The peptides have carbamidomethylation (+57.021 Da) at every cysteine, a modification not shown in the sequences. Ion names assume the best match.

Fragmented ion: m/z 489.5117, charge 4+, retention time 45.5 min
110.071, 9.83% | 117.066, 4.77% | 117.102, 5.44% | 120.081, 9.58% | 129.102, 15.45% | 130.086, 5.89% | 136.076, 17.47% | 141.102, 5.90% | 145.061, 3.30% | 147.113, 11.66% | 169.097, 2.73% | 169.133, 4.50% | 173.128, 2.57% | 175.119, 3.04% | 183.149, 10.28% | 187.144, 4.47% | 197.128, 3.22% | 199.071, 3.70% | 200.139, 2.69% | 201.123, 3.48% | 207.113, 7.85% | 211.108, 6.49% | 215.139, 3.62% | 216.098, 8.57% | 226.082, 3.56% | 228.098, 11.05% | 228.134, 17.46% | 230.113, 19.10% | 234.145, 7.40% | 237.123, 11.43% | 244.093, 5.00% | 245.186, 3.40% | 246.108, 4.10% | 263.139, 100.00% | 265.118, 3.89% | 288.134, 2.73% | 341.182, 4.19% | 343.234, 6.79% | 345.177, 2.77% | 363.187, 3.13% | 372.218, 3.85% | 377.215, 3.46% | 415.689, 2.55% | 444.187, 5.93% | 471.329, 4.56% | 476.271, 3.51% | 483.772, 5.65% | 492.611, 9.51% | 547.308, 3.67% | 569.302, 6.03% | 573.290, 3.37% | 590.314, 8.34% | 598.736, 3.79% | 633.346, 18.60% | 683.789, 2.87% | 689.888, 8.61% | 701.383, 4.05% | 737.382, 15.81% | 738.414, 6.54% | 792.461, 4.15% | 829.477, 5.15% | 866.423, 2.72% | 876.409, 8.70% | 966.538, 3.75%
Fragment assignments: 633.346 is y11++; 136.076 is Imm-Y; 129.102 is y1-H2O; 147.113 is y1; 228.098 is b3-H2O; 110.071 is Imm-H; 492.611 is y13+++; 876.409 is b9; 689.888 is y12++; 343.234 is y3; 738.414 is y13++; 130.086 is y1-NH3; 483.772 is y8++; 829.477 is y7; 117.066 is a2; 471.329 is y4; 341.182 is int(DKP); 246.108 is b3; 701.383 is y6; 966.538 is y8; 145.061 is b2
Proposed peptides:
- GSTYAPIGEIHKDDKPVK 99%
Monoisotopic mass: 1954.0160 Da
Intensity explained: 33%
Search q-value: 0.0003
Taxon: Bos taurus
Termini: one end was not made by the enzyme
Order not shown by the fragments: G1-S2, Y4-A5, G8-E9, P16-V17

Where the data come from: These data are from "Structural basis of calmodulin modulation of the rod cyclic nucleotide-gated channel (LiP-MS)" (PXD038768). The biological source of the sample is Bos taurus. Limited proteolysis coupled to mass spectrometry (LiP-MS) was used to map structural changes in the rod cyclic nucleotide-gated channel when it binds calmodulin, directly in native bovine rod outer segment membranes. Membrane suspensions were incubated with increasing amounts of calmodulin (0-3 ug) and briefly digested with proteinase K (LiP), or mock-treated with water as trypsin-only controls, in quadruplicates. The sample: material: rod outer segment membranes. Peptides were produced with trypsin as the protease. MS instrument: Orbitrap Exploris 480 | fragmentation: HCD.